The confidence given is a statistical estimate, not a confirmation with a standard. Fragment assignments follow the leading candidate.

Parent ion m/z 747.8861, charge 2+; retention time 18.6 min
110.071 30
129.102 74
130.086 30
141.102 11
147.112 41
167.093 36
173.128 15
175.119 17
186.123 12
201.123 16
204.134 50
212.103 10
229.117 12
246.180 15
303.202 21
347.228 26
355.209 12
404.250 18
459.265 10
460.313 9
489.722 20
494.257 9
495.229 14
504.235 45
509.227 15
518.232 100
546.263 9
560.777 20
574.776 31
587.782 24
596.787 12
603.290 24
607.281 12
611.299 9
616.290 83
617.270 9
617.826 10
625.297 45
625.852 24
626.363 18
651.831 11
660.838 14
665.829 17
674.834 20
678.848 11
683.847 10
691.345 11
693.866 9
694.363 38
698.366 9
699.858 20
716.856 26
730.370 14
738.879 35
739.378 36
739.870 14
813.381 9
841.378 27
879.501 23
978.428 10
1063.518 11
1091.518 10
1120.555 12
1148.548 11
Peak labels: {"110.071": "imm(H)", "129.102": "y1-H2O", "130.086": "y1-NH3", "147.112": "y1", "173.128": "int TV-CO", "201.123": "int TV", "246.180": "y2", "347.228": "y3", "460.313": "y4", "509.227": "b9-H2O²⁺", "518.232": "b9²⁺", "574.776": "b10²⁺", "616.290": "b11-H2O²⁺", "625.297": "b11²⁺", "625.852": "y11²⁺", "665.829": "b12-H2O²⁺", "674.834": "b12²⁺", "738.879": "prec-H2O²⁺", "739.378": "prec-NH3²⁺", "813.381": "a8", "841.378": "b8", "879.501": "y8", "1120.555": "a10", "1148.548": "b10"}
Shortlist:
  EDSQRPGAH[+57.0215]LTVK (70%)
Neutral mass: 1493.758 Da

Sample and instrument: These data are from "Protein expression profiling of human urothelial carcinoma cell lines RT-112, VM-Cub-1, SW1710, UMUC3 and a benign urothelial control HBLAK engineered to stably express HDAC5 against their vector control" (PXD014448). The sample was prepared from Homo sapiens. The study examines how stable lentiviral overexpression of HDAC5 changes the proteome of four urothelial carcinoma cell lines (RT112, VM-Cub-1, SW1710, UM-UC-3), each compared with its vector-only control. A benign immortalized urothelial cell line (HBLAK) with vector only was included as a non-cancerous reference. Sample conditions: strain: UM-UC-3; material: cultured cells; genotype: HDAC5 overexpression (lentiviral); health: urothelial carcinoma; medium: DMEM GlutaMAX with 10% fetal calf serum. Digest: trypsin. The instrument in this experiment was Q Exactive; ions were fragmented by HCD.